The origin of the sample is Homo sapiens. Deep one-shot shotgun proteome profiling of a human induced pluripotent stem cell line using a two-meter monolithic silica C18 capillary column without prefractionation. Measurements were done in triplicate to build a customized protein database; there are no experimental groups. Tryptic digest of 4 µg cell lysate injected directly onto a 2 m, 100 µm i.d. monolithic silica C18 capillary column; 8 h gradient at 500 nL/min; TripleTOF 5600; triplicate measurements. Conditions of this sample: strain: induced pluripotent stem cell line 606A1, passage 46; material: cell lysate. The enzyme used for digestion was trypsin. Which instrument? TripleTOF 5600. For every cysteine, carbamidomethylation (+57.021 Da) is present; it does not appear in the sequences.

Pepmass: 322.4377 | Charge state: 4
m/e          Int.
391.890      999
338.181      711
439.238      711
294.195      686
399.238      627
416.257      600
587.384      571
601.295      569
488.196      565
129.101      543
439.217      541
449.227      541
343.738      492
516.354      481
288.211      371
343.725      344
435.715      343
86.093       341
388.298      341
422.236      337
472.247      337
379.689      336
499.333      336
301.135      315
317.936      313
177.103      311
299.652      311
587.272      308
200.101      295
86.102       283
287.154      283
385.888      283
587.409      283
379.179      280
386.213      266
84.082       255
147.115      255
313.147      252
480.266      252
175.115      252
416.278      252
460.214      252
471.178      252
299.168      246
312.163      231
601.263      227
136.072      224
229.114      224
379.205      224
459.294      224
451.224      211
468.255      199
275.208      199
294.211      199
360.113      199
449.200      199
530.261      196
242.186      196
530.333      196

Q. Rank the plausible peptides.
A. LKDDEVAQLKK
Confidence: confident
Not ruled out: none

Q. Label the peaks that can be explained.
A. y10^3+ = 391.890, y5^2+ = 294.195, y5 = 587.384, b5 = 601.295, y6^2+ = 343.738, y4 = 516.354, Imm-L/I = 86.093, y3 = 388.298, b4 = 472.247, y4-NH3 = 499.333, parent-H2O^4+ = 317.936, Imm-K-NH3 = 84.082, y1 = 147.115, y2 = 275.208, b2 = 242.186